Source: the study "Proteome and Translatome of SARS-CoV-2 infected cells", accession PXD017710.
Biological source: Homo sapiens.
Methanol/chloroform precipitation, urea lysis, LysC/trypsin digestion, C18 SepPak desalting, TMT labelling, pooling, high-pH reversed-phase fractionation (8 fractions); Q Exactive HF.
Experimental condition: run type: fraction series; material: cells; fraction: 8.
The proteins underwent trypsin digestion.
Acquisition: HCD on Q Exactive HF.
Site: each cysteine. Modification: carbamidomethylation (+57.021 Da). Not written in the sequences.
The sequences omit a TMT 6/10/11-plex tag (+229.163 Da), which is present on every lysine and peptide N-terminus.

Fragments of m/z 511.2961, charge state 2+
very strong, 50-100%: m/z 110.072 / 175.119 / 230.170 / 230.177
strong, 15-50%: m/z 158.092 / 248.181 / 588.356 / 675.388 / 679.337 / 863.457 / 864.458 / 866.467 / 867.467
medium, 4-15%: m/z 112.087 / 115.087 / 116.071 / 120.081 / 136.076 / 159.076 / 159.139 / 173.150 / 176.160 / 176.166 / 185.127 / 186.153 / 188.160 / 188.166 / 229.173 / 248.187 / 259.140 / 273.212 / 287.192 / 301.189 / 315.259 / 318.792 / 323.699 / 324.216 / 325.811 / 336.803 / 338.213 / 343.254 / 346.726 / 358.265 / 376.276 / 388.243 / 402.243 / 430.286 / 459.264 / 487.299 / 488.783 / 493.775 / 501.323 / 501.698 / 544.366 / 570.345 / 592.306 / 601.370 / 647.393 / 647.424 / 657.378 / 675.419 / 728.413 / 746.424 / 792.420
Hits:
- ISASSATR	high, 99%
Mods: only the fixed ones
Formula: C39[13C]4H77N12[15N]O15
Monoisotopic mass: 1020.5767 Da
Precursor error: +1.0 ppm
Bond coverage: 7 of 7
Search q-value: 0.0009
Protein match: Paxillin (PXN, P49023)
Residues: 257-264
Protein's organism: Homo sapiens
Observed mass: 1020.578 Da
Residues the ladder does not order: none
Annotated peaks: 112.09 = R-17 immonium | 158.09 = y1-17 | 175.12 = y1 | 230.17 = tag ion | 259.14 = y2-17 | 315.26 = a1 | 343.25 = b1 | 430.29 = b2 | 501.32 = b3 | 570.35 = b4-18 | 588.36 = b4 | 592.31 = y6 | 647.39 = a5 | 657.38 = b5-18 | 675.39 = b5 | 679.34 = y7 | 728.41 = b6-18 | 746.42 = b6